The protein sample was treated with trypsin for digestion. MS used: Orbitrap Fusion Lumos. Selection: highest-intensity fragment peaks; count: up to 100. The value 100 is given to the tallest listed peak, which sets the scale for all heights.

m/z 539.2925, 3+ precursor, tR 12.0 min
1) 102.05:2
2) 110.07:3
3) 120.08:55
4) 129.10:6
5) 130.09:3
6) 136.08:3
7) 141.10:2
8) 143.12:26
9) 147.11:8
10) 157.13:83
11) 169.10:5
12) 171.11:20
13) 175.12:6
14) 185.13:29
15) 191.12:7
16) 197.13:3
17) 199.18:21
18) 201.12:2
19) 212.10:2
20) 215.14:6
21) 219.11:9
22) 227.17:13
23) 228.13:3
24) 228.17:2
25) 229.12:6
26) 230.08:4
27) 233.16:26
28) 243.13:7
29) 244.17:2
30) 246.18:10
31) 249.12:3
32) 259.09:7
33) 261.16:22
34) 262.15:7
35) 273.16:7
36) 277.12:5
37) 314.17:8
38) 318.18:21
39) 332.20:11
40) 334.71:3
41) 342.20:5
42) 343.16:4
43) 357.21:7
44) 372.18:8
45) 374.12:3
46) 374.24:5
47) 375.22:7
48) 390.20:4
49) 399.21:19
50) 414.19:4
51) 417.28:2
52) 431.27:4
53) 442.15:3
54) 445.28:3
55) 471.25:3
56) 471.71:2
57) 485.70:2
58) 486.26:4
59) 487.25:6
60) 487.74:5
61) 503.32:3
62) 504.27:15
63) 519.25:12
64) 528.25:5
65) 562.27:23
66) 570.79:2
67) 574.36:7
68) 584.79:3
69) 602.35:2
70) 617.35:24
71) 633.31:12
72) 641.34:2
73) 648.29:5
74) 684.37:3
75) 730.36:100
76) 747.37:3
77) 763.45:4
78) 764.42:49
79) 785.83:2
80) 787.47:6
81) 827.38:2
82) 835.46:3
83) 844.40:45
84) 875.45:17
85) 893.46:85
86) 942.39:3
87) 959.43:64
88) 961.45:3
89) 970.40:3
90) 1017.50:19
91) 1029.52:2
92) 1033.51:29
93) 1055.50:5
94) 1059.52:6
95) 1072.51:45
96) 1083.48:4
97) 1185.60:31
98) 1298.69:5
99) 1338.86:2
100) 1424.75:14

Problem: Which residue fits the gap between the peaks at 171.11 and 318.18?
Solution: The spacing comes out at 147.07. That corresponds to phenylalanine (F), residue mass 147.07.

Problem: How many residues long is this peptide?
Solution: The peptide has 14 residues.

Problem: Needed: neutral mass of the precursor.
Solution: 1614.856 Da, the result of (m/z minus 1.00728) times 3.

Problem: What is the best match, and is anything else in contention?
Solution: VAFLLLDNPAYHSR, 0.99

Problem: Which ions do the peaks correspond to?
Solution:
175.12  y1
262.15  y2
399.21  y3
562.27  y4
633.31  y5
730.36  y6
844.40  y7
959.43  y8
1072.51  y9
1185.60  y10
1298.69  y11
171.11  b2
318.18  b3
431.27  b4
827.38  y7-NH3
414.19  y7-NH3(2+)
471.71  y8-NH3(2+)
1055.50  y9-NH3
528.25  y9-NH3(2+)
584.79  y10-NH3(2+)
641.34  y11-NH3(2+)
143.12  a2
141.10  internal-PA-CO
169.10  internal-PA
191.12  internal-AF-CO
199.18  internal-LL-CO
201.12  internal-LD-CO
212.10  internal-NP
219.11  internal-AF
227.17  internal-LL
229.12  internal-LD
230.08  internal-DN
233.16  internal-FL-CO
261.16  internal-FL
332.20  internal-AFL
342.20  internal-LLD
343.16  internal-LDN
374.24  internal-FLL
445.28  internal-AFLL
110.07  H immonium
120.08  F immonium
136.08  Y immonium

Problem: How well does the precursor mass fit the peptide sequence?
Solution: Error in ppm: +2.4 (calculated m/z 539.2912).

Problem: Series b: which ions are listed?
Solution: b2, b3 and b4.

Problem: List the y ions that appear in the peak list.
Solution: y1, y2, y3, y4, y5, y6, y7, y8, y9, y10 and y11.